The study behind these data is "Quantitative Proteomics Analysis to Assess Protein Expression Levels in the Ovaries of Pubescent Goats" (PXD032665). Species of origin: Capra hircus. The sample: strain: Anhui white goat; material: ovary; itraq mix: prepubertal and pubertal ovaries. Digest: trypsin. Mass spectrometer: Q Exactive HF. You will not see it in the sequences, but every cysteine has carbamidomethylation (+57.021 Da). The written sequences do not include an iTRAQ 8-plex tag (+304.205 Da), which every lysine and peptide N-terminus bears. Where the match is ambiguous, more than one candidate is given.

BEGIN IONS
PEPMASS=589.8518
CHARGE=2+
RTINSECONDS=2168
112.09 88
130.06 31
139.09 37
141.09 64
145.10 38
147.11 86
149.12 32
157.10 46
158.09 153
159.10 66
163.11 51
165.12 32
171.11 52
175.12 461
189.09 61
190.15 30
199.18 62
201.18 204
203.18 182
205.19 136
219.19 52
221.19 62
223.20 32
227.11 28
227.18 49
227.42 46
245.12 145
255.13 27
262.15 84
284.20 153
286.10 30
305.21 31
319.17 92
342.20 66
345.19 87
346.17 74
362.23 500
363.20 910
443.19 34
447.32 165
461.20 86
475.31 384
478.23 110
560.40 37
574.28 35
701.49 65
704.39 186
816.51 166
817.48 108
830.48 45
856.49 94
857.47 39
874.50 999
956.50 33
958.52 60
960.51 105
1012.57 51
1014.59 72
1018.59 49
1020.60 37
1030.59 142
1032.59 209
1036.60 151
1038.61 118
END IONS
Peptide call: GILIDTSR
Estimated probability: 50%
Runners-up: GLLLDTSR - 50%
I/L variants: identical fragment masses.
Precursor neutral mass: 1177.689 Da
Peak identities (top candidate): imm(R-NH3) (112.09) | y1-NH3 (158.09) | y1 (175.12) | internal TS (189.09) | internal IL-CO (199.18) | internal IL (227.18) | y2-NH3 (245.12) | y2 (262.15) | internal LID (342.20) | y3-H2O (345.19) | y3-NH3 (346.17) | b1 (362.23) | y3 (363.20) | a2 (447.32) | y4-NH3 (461.20) | b2 (475.31) | y4 (478.23) | a3 (560.40) | y5-NH3 (574.28) | b4 (701.49) | y6 (704.39) | b5 (816.51) | y7 (817.48)